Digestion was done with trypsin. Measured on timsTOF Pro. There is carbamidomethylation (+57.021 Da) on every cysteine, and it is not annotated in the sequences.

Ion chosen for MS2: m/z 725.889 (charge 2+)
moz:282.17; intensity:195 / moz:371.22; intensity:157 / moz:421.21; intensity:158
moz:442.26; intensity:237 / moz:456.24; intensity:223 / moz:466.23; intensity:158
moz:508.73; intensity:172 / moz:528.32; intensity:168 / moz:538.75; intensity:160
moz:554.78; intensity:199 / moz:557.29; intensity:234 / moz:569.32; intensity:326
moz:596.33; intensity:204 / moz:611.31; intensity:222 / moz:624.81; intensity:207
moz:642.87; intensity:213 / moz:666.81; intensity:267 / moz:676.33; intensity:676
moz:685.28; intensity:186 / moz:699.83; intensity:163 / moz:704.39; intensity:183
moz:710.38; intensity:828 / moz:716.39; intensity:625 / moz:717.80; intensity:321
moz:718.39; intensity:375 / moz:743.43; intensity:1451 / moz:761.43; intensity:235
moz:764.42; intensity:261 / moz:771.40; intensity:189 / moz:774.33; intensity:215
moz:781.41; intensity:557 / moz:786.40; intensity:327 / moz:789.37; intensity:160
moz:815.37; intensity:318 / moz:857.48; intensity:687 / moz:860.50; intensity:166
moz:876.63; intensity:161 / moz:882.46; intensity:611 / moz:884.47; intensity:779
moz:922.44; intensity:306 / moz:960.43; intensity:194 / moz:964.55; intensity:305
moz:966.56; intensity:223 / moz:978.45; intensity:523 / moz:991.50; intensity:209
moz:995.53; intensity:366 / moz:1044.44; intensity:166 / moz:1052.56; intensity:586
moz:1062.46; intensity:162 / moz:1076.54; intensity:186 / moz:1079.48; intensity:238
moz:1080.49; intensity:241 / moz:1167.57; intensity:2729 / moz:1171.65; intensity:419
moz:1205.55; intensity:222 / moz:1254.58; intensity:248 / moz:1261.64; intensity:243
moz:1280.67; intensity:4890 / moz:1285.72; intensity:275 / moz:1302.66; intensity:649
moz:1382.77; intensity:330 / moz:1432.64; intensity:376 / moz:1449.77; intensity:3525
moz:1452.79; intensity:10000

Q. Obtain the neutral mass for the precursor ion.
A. 1449.763 Da [(m/z − 1.00728) × 2].

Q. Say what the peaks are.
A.
| m/z | ion |
|---|---|
| 456.24 | b5 |
| 569.32 | b6 |
| 710.38 | b8-17 |
| 781.41 | y7 |
| 882.46 | y8 |
| 995.53 | y9 |
| 1052.56 | y10 |
| 1076.54 | b11 |
| 1167.57 | y11 |
| 1171.65 | b12-18 |
| 1280.67 | y12 |

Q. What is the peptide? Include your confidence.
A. VAIN(deam)GLTGVSYIDK, very high, 99%

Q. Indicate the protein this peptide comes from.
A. Glucose-6-phosphate 1-epimerase (PDIGIT_LOCUS3579, A0A9W4U8V6), residues 199 to 212.

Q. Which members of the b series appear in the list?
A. b5, b6 and b11.

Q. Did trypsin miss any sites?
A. No.